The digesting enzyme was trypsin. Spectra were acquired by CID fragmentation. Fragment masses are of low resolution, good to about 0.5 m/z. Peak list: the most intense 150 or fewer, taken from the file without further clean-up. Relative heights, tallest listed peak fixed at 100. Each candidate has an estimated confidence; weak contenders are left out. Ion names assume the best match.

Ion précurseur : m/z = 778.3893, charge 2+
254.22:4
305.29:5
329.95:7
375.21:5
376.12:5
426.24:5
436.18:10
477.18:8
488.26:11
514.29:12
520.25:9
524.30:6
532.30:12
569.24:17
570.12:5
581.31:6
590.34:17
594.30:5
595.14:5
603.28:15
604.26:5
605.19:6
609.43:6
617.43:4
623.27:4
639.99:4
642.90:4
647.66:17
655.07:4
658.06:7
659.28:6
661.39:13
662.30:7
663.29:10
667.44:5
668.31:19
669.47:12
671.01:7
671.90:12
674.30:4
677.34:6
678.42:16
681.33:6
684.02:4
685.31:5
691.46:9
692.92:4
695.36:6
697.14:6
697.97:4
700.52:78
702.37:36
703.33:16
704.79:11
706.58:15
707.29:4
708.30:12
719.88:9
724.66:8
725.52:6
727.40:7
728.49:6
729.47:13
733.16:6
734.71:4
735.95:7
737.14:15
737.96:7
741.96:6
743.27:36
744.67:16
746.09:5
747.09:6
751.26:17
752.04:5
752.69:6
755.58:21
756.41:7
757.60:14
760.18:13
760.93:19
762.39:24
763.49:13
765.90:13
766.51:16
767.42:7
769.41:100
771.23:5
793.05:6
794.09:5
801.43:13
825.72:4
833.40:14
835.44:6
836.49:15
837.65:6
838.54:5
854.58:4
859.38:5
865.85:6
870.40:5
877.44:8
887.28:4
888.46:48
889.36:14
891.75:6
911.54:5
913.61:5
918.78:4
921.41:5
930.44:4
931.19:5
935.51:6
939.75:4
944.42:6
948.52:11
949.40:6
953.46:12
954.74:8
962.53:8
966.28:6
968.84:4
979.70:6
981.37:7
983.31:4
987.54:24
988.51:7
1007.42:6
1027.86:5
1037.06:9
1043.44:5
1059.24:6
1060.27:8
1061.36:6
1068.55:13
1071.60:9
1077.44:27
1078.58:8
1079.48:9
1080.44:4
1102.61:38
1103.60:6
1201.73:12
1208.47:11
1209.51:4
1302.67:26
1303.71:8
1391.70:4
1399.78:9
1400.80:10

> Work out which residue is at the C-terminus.
K (lysine).

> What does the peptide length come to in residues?
Number of residues: 15.

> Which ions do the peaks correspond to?
305.29: y3
477.18: y5
590.34: y6
661.39: y7
762.39: y8
833.40: y9
962.53: y10
1077.44: y11
1208.47: y12
678.42: y13²⁺
594.30: b5
966.28: b9
1079.48: b10
944.42: y10-H2O
948.52: b9-H2O
1391.70: b14-H2O
695.36: a6
769.41: p-H2O²⁺
662.30: y7 M+1
763.49: y8 M+1
949.40: b9-H2O M+1
1078.58: y11 M+1
1080.44: b10 M+1
1209.51: y12 M+1

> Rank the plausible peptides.
ISFMDEATAITAASK
Estimated confidence: 0.99

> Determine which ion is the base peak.
The ion observed at m/z 769.41 is p-H2O²⁺. It represents the whole peptide after loss of water.